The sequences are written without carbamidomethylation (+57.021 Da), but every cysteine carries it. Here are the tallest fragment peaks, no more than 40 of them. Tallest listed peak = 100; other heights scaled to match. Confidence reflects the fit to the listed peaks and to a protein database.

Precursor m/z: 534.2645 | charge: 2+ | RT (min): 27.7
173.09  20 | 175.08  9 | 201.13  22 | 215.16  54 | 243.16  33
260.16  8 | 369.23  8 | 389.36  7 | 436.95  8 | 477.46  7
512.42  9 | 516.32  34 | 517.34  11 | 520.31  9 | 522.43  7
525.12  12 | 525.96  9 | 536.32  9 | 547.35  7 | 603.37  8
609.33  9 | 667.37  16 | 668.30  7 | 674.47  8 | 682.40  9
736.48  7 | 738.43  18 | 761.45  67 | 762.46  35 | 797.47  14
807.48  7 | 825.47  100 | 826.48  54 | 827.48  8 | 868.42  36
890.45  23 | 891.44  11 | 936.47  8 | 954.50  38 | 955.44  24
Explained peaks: 825.47 (y7) | 826.48 (y7+i) | 215.16 (a2) | 954.50 (y8) | 243.16 (b2) | 955.44 (y8+i) | 738.43 (y6) | 667.37 (y5) | 525.12 (precursor-H2O²⁺) | 520.31 (y4) | 175.08 (y1) | 936.47 (y8-H2O) | 807.48 (y7-H2O) | 389.36 (y3) | 668.30 (y5+i)
Call: IESAM[Oxidation]MTIR
Confidence in the match: 0.50
Could also be: IESAMM[Oxidation]TIR, probability 0.50
The fragments leave the site open.
Precursor neutral mass: 1066.514 Da

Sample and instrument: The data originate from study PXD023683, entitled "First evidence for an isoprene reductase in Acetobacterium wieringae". The protein sample was treated with trypsin for digestion. Fragment spectra were generated by HCD and measured on Orbitrap Fusion Lumos. Expect fragment mass errors of up to 0.5 m/z.